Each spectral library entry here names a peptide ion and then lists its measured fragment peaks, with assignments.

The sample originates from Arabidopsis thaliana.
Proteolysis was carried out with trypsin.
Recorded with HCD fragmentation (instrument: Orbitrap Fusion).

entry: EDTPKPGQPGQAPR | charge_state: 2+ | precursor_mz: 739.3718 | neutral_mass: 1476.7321
MZ,rel_int (%),assignment
93.25,1,
96.99,2,
100.83,2,
100.83,2,
104.99,1,
105.22,2,
107.96,2,
115.46,2,
128.76,2,
129.10,12,
181.63,11,
226.15,44,internal PK
227.07,4,b2-H2O
245.08,3,b2
255.15,3,y2-NH3
283.14,3,internal PGQ
327.20,4,internal TPK
328.11,5,b3-H2O
383.48,2,
399.14,2,
454.24,10,y9++
457.61,3,
464.36,3,
508.29,4,internal PKPGQ
518.29,7,y10++
566.82,18,y11++
617.09,3,
617.34,20,y12++
625.34,19,y6
674.86,4,y13++
730.37,28,prec-H2O++
810.43,4,y8
890.43,3,
907.48,100,y9
907.67,5,
1035.57,7,y10
1063.04,3,
1132.64,10,y11
Reliability: firm

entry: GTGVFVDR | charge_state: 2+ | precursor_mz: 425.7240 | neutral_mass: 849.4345
MZ,rel_int (%),assignment
74.06,7,immonium T
84.04,3,
86.06,12,
86.10,2,
96.04,5,
110.07,3,
113.07,17,
120.08,29,immonium F
129.10,26,internal GV-CO
131.08,26,a2
136.08,2,
141.07,15,b2-H2O
153.07,3,
157.10,4,internal GV
158.09,4,y1-NH3
159.08,15,b2
170.09,3,
175.12,41,y1
181.62,5,
198.09,27,b3-H2O
208.11,14,
216.10,2,b3
219.15,11,internal VF-CO
225.13,4,
247.14,4,internal VF
268.64,10,y4++
269.16,13,
273.12,9,y2-NH3
287.17,8,
290.15,13,y2
304.17,7,internal GVF
372.19,4,y3-NH3
389.21,34,y3
416.72,3,prec-H2O++
519.26,5,y4-NH3
536.28,100,y4
579.32,3,
618.33,2,
635.35,10,y5
692.37,47,y6
Reliability: firm

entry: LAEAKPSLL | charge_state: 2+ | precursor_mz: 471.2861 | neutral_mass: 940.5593
MZ,rel_int (%),assignment
84.08,6,immonium K-NH3
86.10,100,immonium L/I
102.05,3,immonium E
110.07,2,
129.10,34,
132.10,14,y1
157.13,52,a2
173.09,3,internal AE-CO
185.09,5,internal PS
185.13,32,b2
200.14,13,internal AK
201.09,6,internal AE
245.19,5,y2
272.12,3,internal AEA
272.17,2,
280.17,8,internal PSL-H2O
298.18,11,internal PSL
311.17,3,internal EAK-H2O
314.17,4,b3
329.18,3,internal EAK
381.25,2,
385.21,2,b4
400.22,3,internal AEAK
411.26,3,y4-H2O
426.27,4,internal KPSL
429.27,42,y4
495.26,3,
497.30,2,
557.37,10,y5
580.35,2,
598.36,3,
608.34,8,
626.35,8,
628.40,14,y6
669.39,3,a7
697.39,8,b7
739.43,7,y7-H2O
757.44,20,y7
810.47,4,b8
828.48,16,y8
Reliability: firm

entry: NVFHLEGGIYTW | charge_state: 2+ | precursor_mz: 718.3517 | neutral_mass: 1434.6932
MZ,rel_int (%),assignment
92.83,7,
99.34,9,
99.63,8,
108.38,8,
109.30,9,
110.07,13,immonium H
115.92,10,
120.08,28,immonium F
136.08,64,immonium Y
159.09,33,immonium W
168.95,12,
181.62,40,
181.64,45,
186.12,27,a2
188.07,100,
205.10,53,y1
255.17,13,
275.68,17,
287.01,15,
306.15,43,y2
462.53,16,
488.59,15,
498.25,32,b4
548.61,18,
611.33,20,b5
612.52,18,
741.38,17,
808.91,18,
854.41,29,b8
855.42,34,
939.50,24,
940.50,27,
967.50,37,b9
968.50,50,
1131.57,26,
1174.27,20,
1241.89,20,
Reliability: firm

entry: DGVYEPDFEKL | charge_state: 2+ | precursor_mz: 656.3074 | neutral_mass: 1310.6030
MZ,rel_int (%),assignment
129.10,21,
130.06,10,
136.08,32,immonium Y
141.10,12,
169.10,22,
173.06,17,b2
181.63,9,
213.09,12,internal PD
215.14,7,
235.14,7,
240.13,10,
243.13,8,
244.13,22,a3
245.08,6,
260.20,24,y2
265.12,15,internal YE-CO
272.12,48,b3
293.11,19,internal YE
298.14,46,
357.18,8,
360.16,17,internal PDF
374.70,11,y6++
383.23,7,
384.24,10,
389.24,7,y3
411.22,7,
412.23,15,
443.19,11,
461.20,8,
489.20,38,internal EPDF
536.31,13,y4
617.30,23,internal PDFEK
647.33,10,
748.39,100,y6
767.48,9,
781.31,7,
859.42,21,y7-H2O
877.43,14,y7
971.55,8,
1040.49,48,y8
Reliability: firm

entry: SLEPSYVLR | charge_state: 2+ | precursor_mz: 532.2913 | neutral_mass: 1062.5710
MZ,rel_int (%),assignment
81.60,4,
86.10,11,immonium L/I
99.17,3,
102.06,6,immonium E
157.58,4,
173.13,73,a2
175.12,7,y1
181.62,14,
201.13,35,b2
288.21,6,y2
330.17,4,b3
367.72,15,y6++
387.28,6,y3
494.34,4,
550.34,6,y4
637.38,13,y5
734.43,100,y6
845.47,5,y7-H2O
863.48,26,y7
Reliability: firm